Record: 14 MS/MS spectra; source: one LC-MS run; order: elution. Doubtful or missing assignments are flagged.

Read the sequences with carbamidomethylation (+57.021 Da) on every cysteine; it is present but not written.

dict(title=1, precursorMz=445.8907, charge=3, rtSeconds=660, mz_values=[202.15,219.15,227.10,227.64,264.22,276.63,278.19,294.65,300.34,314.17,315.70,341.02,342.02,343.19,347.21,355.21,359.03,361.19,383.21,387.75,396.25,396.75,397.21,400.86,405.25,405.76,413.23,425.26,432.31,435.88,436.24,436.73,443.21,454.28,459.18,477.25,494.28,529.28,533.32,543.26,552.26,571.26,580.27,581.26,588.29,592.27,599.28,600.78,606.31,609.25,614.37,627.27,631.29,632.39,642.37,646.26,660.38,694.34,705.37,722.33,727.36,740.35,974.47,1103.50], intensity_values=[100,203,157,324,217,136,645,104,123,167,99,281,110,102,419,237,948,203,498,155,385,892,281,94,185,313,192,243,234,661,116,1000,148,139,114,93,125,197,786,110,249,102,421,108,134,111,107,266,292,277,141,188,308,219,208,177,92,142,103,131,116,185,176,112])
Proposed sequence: K(+4.03)EQSEVSVS(+79.97)PR(+6.02)
Certainty: fairly confident, 95%
Other contenders: none found
Annotation:
y(2) 278.19
y(5) 631.29
b(5) 606.31
b(6) 705.37
y(3)-H3PO4 347.21
y(5)-H3PO4 533.32
y(6)-H3PO4 632.39
b(5)-H2O 588.29
b(5)-H2O^2 294.65
b(10)-H3PO4^2 529.28

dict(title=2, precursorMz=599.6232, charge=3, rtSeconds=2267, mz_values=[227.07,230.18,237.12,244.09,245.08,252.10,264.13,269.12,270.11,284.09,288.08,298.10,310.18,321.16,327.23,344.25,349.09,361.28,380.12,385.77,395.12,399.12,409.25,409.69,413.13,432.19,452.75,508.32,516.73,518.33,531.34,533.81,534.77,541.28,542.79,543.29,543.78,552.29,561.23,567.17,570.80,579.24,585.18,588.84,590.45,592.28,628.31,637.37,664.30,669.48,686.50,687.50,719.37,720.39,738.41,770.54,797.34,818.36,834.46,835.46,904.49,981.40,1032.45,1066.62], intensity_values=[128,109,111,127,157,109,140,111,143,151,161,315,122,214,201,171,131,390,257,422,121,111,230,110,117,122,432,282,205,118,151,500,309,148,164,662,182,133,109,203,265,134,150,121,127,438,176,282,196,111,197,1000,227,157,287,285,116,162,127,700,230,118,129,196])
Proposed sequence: EGEDGDQPTT(+79.97)PPK(+4.03)PLK(+4.03)
Certainty: leaning, 70%
Other contenders: none found
Annotation:
y(3) 361.28
y(5) 590.45
y(6) 687.50
y(6)^2 344.25
y(9) 1066.62
y(9)^2 533.81
y(7)-H3PO4 770.54
y(7)-H3PO4^2 385.77
y(10)-H2O^2 588.84
b(3)-H2O 298.10
b(4)-H2O 413.13
b(6)-H2O 585.18
internal-DGD 288.08
internal-PPK(+4.03) 327.23
internal-PTT(+79.97) 380.12

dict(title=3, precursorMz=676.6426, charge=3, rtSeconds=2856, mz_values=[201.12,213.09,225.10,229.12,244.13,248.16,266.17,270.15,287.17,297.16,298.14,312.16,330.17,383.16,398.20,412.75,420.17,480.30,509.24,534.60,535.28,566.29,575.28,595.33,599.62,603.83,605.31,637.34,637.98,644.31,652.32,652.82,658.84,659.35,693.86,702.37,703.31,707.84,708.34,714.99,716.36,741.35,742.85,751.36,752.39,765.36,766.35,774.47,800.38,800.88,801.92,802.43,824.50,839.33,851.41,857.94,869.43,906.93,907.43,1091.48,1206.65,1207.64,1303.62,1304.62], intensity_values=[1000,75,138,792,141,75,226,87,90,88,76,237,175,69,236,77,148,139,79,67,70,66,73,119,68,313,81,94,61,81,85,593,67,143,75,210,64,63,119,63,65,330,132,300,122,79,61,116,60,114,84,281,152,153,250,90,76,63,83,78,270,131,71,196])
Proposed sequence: VETVS(+79.97)QPSES(+79.97)PK(+4.03)DTIDK(+4.03)
Certainty: fairly confident, 85%
Other contenders: VETVS(+79.97)QPS(+79.97)ESPK(+4.03)DTIDK(+4.03) (doubtful, 15%)
Annotation under the best match:
y(2) 266.17
y(4) 480.30
y(5) 595.33
y(7) 824.50
y(7)^2 412.75
y(11) 1304.62
y(11)^2 652.82
b(2) 229.12
b(3) 330.17
y(2)-H2O 248.16
y(11)-H3PO4 1206.65
y(11)-H3PO4^2 603.83
y(11)-NH3^2 644.31
y(12)-H2O^2 707.84
y(12)-NH3^2 708.34
y(13)-H3PO4^2 751.36
y(14)-H3PO4^2 800.88
y(15)-H3PO4^2 851.41
b(3)-H2O 312.16
a(2) 201.12

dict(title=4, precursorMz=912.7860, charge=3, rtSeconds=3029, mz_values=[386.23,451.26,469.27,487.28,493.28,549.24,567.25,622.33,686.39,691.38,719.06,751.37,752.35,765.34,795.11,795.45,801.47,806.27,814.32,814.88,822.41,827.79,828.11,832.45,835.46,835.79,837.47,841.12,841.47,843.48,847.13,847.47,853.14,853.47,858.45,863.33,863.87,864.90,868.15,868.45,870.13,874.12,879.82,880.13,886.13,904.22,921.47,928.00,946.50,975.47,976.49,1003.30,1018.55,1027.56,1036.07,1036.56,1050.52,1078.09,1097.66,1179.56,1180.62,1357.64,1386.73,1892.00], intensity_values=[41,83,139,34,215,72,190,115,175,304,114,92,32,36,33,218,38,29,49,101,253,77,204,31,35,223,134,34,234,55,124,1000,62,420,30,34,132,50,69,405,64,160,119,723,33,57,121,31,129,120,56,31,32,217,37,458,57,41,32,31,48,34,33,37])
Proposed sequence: SS(+79.97)PK(+4.03)T(+79.97)PPR(+6.02)R(+6.02)PVPVADCEPPPVDR(+6.02)
Certainty: tentative, 50%
Other contenders: S(+79.97)SPK(+4.03)T(+79.97)PPR(+6.02)R(+6.02)PVPVADCEPPPVDR(+6.02) (doubtful, 35%)
Annotation under the best match:
y(6) 686.39
y(8) 975.47
y(12) 1357.64
y(15)^2 858.45
y(18)^2 1036.56
y(21)^3 828.11
y(18)-H2O^2 1027.56
y(19)-H3PO4^2 1078.09
b(4)-H3PO4 386.23
b(5)-H3PO4 567.25
b(15)-H3PO4^2 832.45
prec-H3PO4^3 880.13

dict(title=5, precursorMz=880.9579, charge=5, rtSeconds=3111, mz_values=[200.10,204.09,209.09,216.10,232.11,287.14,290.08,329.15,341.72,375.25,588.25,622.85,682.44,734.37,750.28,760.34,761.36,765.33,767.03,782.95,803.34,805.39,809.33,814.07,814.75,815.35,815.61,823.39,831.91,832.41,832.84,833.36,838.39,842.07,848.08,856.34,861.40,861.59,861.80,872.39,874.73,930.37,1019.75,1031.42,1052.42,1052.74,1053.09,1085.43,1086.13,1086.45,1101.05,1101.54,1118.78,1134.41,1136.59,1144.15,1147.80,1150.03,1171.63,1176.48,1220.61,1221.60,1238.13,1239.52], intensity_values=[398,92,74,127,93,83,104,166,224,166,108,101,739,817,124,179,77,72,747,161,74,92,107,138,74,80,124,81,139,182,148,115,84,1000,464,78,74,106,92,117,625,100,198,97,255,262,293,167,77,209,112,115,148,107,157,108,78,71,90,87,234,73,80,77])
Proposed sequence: AQECVSQASSPTPPHGYAHQPALMHS(+79.97)ESM(+15.99)EEDCSCEGAK(+4.03)
Certainty: doubtful, 20%
Other contenders: AQECVSQASSPTPPHGYAHQPALM(+15.99)HSES(+79.97)MEEDCSCEGAK(+4.03) (doubtful, 15%); AQECVSQASSPTPPHGYAHQPALM(+15.99)HS(+79.97)ESMEEDCSCEGAK(+4.03) (doubtful, 10%)
Annotation under the best match:
y(7) 815.35
y(8) 930.37
y(19)^2 1134.41
y(27)^3 1052.42
y(31)^3 1176.48
b(2) 200.10
b(3) 329.15
b(5) 588.25
b(7) 803.34
y(19)-H3PO4^2 1085.43
b(10)-NH3 1031.42

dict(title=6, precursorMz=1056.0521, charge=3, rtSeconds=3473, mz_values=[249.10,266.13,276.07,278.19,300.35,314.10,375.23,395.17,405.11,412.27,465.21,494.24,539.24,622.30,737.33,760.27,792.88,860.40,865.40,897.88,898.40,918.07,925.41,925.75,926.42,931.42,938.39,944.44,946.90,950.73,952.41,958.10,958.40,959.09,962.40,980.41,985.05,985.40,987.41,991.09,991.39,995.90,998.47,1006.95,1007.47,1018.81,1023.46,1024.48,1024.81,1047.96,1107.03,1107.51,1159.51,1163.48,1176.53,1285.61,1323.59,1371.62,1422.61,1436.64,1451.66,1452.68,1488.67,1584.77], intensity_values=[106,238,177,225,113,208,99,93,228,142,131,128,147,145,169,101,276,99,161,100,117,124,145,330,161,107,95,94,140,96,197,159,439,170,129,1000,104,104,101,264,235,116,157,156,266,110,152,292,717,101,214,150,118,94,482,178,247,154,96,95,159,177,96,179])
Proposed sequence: HQEVQDQDPVFQGS(+79.97)DS(+79.97)S(+79.97)GYQS(+79.97)DHKK
Certainty: tentative, 45%
Other contenders: HQEVQDQDPVFQGSDS(+79.97)S(+79.97)GY(+79.97)QS(+79.97)DHKK (doubtful, 15%); HQEVQDQDPVFQGS(+79.97)DS(+79.97)SGY(+79.97)QS(+79.97)DHKK (doubtful, 10%); HQEVQDQDPVFQGS(+79.97)DS(+79.97)S(+79.97)GY(+79.97)QSDHKK (doubtful, 10%)
Annotation under the best match:
y(3) 412.27
y(7) 985.40
b(2) 266.13
b(3) 395.17
b(4) 494.24
b(5) 622.30
b(6) 737.33
b(7) 865.40
b(8) 980.41
b(9)^2 539.24
b(10) 1176.53
b(11) 1323.59
b(12) 1451.66
y(8)-H3PO4 944.44
b(2)-NH3 249.10
b(8)-H2O 962.40
b(10)-NH3 1159.51

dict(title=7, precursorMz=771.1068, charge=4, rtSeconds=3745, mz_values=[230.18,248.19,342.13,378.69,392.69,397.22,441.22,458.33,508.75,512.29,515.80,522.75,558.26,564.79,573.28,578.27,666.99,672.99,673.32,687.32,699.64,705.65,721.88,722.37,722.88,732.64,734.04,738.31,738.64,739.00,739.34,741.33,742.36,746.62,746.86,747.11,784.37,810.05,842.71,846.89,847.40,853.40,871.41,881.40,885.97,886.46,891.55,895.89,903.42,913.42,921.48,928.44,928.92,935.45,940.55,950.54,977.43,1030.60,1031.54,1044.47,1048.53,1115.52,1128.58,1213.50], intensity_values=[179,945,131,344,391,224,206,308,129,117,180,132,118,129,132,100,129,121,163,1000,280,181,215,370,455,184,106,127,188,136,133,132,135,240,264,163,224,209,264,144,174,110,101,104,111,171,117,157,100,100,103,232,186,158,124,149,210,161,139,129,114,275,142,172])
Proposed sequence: YR(+6.02)EYS(+79.97)PPYAPSHQQYPPSHAT(+79.97)PLPK(+4.03)
Certainty: leaning, 65%
Other contenders: YR(+6.02)EYS(+79.97)PPYAPSHQQYPPS(+79.97)HATPLPK(+4.03) (doubtful, 20%)
Annotation under the best match:
y(2) 248.19
y(4) 458.33
y(10) 1128.58
y(10)^2 564.79
b(9) 1213.50
b(14)^2 895.89
b(15)^2 977.43
y(2)-H2O 230.18
y(10)-H3PO4 1030.60
y(10)-H3PO4^2 515.80
y(16)-H3PO4^2 885.97
y(17)-H3PO4^2 921.48
b(5)-H3PO4 687.32
b(6)-H3PO4 784.37
b(6)-H3PO4^2 392.69
b(7)-H3PO4^2 441.22
b(8)-H3PO4^2 522.75
b(9)-H3PO4 1115.52
b(14)-H3PO4^2 846.89
b(15)-H3PO4^2 928.44
prec-H3PO4^4 746.62
internal-PSHQQ 578.27
internal-PSHQQY 741.33
prec-H3PO4^4 M+1 746.86
prec-H3PO4^4 M+2 747.11
y(16)-H3PO4^2 M+1 886.46

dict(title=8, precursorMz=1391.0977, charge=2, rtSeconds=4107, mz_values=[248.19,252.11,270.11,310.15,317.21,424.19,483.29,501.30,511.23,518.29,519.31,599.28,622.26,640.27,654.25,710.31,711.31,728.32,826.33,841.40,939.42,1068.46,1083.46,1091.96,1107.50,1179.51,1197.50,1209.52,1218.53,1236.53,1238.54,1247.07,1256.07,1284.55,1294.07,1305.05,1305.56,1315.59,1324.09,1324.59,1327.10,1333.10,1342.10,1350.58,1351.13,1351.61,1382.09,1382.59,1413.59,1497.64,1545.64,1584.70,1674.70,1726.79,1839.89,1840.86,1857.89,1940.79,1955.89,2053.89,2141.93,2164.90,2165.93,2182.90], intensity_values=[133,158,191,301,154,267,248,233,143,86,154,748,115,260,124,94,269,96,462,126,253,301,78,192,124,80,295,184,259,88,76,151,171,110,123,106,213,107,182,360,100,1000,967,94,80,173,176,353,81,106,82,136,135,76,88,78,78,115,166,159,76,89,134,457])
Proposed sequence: TAHNSEADLEESFNEHELEPSS(+79.97)PK(+4.03)
Certainty: fairly confident, 95%
Other contenders: none found
Annotation:
y(2) 248.19
y(5) 599.28
y(6) 728.32
y(7) 841.40
y(9) 1107.50
y(10) 1236.53
y(11) 1350.58
y(12) 1497.64
y(13) 1584.70
y(18) 2141.93
y(20)^2 1179.51
y(22)^2 1305.05
b(3) 310.15
b(4) 424.19
b(5) 511.23
b(6) 640.27
b(7) 711.31
b(8) 826.33
b(9) 939.42
b(10) 1068.46
b(11) 1197.50
b(12) 1284.55
b(14) 1545.64
b(15) 1674.70
b(17) 1940.79
b(18) 2053.89
b(19) 2182.90
b(19)^2 1091.96
y(3)-H3PO4 317.21
y(5)-H3PO4 501.30
y(6)-H2O 710.31
y(10)-H2O 1218.53
y(16)-H3PO4 1857.89
y(22)-H3PO4^2 1256.07
b(6)-H2O 622.26
b(13)-H2O 1413.59
b(19)-H2O 2164.90
b(19)-NH3^2 1083.46
prec-H3PO4^2 1342.10
prec-H2O^2 1382.09
prec-NH3^2 1382.59
internal-HN 252.11
y(22)^2 M+1 1305.56

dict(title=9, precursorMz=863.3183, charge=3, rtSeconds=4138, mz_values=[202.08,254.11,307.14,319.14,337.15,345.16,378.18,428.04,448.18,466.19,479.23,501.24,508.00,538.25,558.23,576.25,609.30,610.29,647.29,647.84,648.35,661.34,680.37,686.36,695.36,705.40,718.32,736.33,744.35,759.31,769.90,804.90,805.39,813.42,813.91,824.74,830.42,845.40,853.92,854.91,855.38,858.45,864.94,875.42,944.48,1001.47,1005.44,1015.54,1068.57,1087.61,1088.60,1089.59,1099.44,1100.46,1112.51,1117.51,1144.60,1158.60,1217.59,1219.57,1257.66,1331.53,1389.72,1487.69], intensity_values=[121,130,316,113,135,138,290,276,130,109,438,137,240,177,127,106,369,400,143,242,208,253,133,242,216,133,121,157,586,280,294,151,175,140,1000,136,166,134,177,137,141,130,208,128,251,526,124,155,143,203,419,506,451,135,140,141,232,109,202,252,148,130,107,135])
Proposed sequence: GGSYTQAASSDS(+79.97)AQGS(+79.97)DVS(+79.97)LTACK
Certainty: tentative, 50%
Other contenders: GGSYTQAASS(+79.97)DSAQGS(+79.97)DVS(+79.97)LTACK (doubtful, 25%); GGSYTQAAS(+79.97)SDSAQGS(+79.97)DVS(+79.97)LTACK (doubtful, 15%)
Annotation under the best match:
y(2) 307.14
y(3) 378.18
y(4) 479.23
y(6) 759.31
b(3) 202.08
b(5) 466.19
b(8) 736.33
y(6)-H3PO4 661.34
y(10)-H3PO4 1099.44
b(5)-H2O 448.18
b(6)-H2O 576.25
b(8)-H2O 718.32

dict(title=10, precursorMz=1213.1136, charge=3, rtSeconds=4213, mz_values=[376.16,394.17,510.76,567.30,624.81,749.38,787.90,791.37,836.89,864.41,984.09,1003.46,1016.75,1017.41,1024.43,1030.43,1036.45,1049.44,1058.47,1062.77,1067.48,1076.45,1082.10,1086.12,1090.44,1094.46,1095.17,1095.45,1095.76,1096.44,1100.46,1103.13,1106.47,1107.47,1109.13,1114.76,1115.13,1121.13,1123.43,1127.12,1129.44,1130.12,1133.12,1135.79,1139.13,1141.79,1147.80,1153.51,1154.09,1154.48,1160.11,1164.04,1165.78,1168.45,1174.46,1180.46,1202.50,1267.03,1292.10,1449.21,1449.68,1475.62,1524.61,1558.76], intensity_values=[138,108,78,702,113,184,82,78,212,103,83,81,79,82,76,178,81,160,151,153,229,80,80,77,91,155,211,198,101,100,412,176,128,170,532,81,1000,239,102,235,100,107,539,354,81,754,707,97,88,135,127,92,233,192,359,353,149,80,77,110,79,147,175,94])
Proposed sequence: GPTS(+79.97)S(+79.97)PCEEEGDEGEEDRTS(+79.97)DLRDEASSVTR
Certainty: doubtful, 30%
Other contenders: GPT(+79.97)SS(+79.97)PCEEEGDEGEEDRTS(+79.97)DLRDEASSVTR (doubtful, 25%); GPTS(+79.97)S(+79.97)PCEEEGDEGEEDRT(+79.97)SDLRDEASSVTR (doubtful, 15%); GPT(+79.97)SS(+79.97)PCEEEGDEGEEDRT(+79.97)SDLRDEASSVTR (doubtful, 10%)
Annotation under the best match:
y(7) 749.38
y(8) 864.41
y(9)^2 510.76
y(10)^2 567.30
y(11)^2 624.81
y(14)^2 836.89
y(21)^2 1202.50
y(22)^2 1267.03
y(26)^2 1524.61
y(9)-NH3 1003.46
y(14)-H3PO4^2 787.90
y(19)-H3PO4^2 1067.48
y(19)-H2O^2 1107.47
y(21)-H3PO4^2 1153.51
y(26)-H3PO4^2 1475.62
prec-H3PO4^3 1180.46

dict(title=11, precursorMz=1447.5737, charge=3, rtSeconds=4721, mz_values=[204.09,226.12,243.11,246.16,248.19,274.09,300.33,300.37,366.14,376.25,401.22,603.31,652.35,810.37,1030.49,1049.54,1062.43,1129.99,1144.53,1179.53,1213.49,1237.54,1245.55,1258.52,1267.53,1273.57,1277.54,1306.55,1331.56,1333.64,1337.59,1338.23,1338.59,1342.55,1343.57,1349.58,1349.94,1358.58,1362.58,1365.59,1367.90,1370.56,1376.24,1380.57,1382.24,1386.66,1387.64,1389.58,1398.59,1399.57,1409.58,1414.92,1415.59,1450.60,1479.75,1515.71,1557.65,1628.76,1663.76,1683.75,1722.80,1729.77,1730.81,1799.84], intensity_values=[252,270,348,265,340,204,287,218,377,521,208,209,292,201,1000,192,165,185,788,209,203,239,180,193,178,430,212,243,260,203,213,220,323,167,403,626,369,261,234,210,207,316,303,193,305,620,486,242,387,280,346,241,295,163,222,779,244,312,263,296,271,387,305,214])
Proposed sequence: no peptide assigned

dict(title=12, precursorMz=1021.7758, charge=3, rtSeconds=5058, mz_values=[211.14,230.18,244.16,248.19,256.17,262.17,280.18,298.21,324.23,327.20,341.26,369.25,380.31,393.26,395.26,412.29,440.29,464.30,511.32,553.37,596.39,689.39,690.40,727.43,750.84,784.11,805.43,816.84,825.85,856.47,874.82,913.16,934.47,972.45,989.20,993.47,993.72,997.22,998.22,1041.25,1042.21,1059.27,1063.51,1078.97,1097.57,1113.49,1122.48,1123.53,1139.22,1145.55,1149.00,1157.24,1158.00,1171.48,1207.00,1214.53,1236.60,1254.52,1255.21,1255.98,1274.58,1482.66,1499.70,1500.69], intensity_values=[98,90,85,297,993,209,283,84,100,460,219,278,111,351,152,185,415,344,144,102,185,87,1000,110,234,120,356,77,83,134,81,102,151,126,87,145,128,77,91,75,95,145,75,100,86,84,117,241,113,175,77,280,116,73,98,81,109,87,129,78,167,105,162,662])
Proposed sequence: LAALALAS(+79.97)SENSSST(+79.97)PEECEEMSEK(+4.03)PK(+4.03)
Certainty: doubtful, 10%
Other contenders: LAALALAS(+79.97)SENSS(+79.97)STPEECEEMSEK(+4.03)PK(+4.03) (doubtful, 10%); LAALALAS(+79.97)S(+79.97)ENSSSTPEECEEMSEK(+4.03)PK(+4.03) (doubtful, 10%); LAALALAS(+79.97)SENS(+79.97)SSTPEECEEMSEK(+4.03)PK(+4.03) (doubtful, 10%)
Annotation under the best match:
y(2) 248.19
y(3) 380.31
y(5) 596.39
y(6) 727.43
y(7) 856.47
y(9) 1145.55
y(10) 1274.58
y(12) 1500.69
y(12)^2 750.84
y(21)^2 1255.98
b(3) 256.17
b(4) 369.25
b(5) 440.29
b(6) 553.37
y(2)-H2O 230.18
y(12)-H2O 1482.66
y(20)-H3PO4^2 1171.48
y(21)-H3PO4^2 1207.00
a(4) 341.26
a(5) 412.29
internal-LAL 298.21
internal-AALA 327.20

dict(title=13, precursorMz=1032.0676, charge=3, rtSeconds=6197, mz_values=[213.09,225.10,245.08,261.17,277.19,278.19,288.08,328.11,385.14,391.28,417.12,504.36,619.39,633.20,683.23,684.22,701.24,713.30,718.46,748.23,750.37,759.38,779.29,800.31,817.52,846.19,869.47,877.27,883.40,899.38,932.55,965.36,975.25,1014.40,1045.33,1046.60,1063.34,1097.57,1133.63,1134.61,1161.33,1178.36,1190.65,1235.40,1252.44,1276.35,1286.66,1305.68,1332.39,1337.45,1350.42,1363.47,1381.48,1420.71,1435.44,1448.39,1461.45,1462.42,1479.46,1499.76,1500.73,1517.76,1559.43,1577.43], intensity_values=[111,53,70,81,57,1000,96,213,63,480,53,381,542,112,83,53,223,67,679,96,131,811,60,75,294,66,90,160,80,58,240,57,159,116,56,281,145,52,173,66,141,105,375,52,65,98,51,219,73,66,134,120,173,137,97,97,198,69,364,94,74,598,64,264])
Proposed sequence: HST(+79.97)S(+79.97)GTDEGEDGDEPDDGSNDVVDLLPR(+6.02)
Certainty: doubtful, 35%
Other contenders: HSTS(+79.97)GT(+79.97)DEGEDGDEPDDGSNDVVDLLPR(+6.02) (doubtful, 25%); HST(+79.97)SGT(+79.97)DEGEDGDEPDDGSNDVVDLLPR(+6.02) (doubtful, 15%); HS(+79.97)TS(+79.97)GTDEGEDGDEPDDGSNDVVDLLPR(+6.02) (doubtful, 10%)
Annotation under the best match:
y(2) 278.19
y(3) 391.28
y(4) 504.36
y(5) 619.39
y(6) 718.46
y(7) 817.52
y(8) 932.55
y(9) 1046.60
y(10) 1133.63
y(11) 1190.65
y(12) 1305.68
y(13) 1420.71
y(14) 1517.76
y(14)^2 759.38
b(2) 225.10
b(8) 975.25
b(10) 1161.33
b(11) 1276.35
b(13) 1448.39
b(14) 1577.43
y(2)-NH3 261.17
y(14)-H2O 1499.76
y(14)-NH3 1500.73
y(14)-H2O^2 750.37
b(6)-H3PO4 633.20
b(7)-H3PO4 748.23
b(8)-H3PO4 877.27
b(10)-H3PO4 1063.34
b(11)-H3PO4 1178.36
b(13)-H3PO4 1350.42
b(14)-H3PO4 1479.46
b(14)-H2O 1559.43
internal-PD 213.09
internal-DE 245.08
internal-DGD 288.08
internal-PDD 328.11
internal-PDDG 385.14
internal-EDGD 417.12

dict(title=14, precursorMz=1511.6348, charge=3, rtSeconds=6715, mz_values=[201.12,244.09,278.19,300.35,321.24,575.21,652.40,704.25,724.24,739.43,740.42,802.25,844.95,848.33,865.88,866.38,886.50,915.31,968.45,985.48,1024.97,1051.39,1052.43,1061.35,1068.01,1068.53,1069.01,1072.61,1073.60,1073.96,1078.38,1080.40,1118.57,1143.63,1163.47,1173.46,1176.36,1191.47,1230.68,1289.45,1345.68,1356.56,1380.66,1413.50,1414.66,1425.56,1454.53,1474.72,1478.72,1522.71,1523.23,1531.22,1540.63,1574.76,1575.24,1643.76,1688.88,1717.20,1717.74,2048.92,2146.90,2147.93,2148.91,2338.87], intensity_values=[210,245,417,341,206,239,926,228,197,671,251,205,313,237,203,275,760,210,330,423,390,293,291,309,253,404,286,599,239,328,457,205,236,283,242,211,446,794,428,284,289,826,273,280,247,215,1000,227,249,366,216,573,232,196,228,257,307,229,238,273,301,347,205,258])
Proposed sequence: SLLQENNWPPHR(+6.02)PIPEYGTYSLCSSQSS(+79.97)S(+79.97)PTEMDENES
Certainty: doubtful, 25%
Other contenders: SLLQENNWPPHR(+6.02)PIPEYGTYSLCSSQS(+79.97)SS(+79.97)PTEMDENES (doubtful, 10%)
Annotation under the best match:
y(6) 724.24
y(9) 1051.39
b(2) 201.12
b(8) 985.48
b(14) 1688.88
b(14)^2 844.95
b(19)^2 1118.57
b(26)^2 1531.22
b(27)^2 1574.76
y(29)-H2O^2 1717.20
b(8)-NH3 968.45
b(24)-H2O^2 1414.66
b(26)-NH3^2 1522.71

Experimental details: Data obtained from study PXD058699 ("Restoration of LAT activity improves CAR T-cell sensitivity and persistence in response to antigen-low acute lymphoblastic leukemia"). Organism of origin: Homo sapiens. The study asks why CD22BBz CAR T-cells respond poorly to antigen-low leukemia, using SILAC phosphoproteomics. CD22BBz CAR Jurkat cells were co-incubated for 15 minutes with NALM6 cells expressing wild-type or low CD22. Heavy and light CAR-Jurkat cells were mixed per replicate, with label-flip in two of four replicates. Recorded for this sample: strain: Jurkat (CD22BBz CAR clone) co-incubated with NALM6; material: cells; time: 15 min co-incubation; extract: phosphopeptides (TiO2 and Fe-NTA enrichment); fraction: high pH fraction 6. The sample was digested using trypsin. Fragmentation by HCD; spectra measured on Q Exactive HF-X.